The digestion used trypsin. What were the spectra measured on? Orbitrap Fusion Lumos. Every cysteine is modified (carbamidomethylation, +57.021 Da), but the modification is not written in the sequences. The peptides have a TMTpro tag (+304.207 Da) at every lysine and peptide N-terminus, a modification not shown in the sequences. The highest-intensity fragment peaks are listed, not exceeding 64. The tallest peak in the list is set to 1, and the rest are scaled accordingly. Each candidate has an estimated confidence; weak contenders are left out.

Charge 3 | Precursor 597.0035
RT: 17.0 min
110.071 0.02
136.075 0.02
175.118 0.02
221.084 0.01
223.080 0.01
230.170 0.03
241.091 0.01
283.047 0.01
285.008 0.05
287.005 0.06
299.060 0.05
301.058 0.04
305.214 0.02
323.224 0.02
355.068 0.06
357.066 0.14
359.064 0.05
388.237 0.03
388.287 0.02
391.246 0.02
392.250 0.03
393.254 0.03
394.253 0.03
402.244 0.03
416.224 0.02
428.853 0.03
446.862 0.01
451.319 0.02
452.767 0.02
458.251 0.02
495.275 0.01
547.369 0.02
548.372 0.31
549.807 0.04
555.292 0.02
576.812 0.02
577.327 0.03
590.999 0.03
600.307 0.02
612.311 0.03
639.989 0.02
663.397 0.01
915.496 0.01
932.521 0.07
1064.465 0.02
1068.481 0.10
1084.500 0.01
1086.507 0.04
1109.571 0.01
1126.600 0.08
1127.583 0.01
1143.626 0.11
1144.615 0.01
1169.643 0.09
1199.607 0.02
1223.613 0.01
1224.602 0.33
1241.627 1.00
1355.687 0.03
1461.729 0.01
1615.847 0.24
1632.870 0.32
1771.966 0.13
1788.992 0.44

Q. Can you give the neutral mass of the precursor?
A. 1787.989 Da; that is (m/z − 1.00728) times 3.

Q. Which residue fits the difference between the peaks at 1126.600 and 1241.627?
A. The residue mass of aspartate (D) is 115.027, which matches the gap of 115.027.

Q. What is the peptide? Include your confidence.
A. RRGEEGHDPK
Match confidence: 99%

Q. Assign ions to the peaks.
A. 110.07: imm(H), 305.21: cleaved tag, 402.24: b4^2+, 451.32: y1, 458.25: b5-NH3^2+, 495.28: b6^2+, 548.37: y2, 555.29: b7-NH3^2+, 591.00: precursor-H2O^3+, 612.31: b8-H2O^2+, 663.40: y3, 915.50: b5-NH3, 932.52: b5, 1109.57: b7-NH3, 1126.60: b7, 1223.61: b8-H2O, 1224.60: b8-NH3, 1241.63: b8, 1788.99: precursor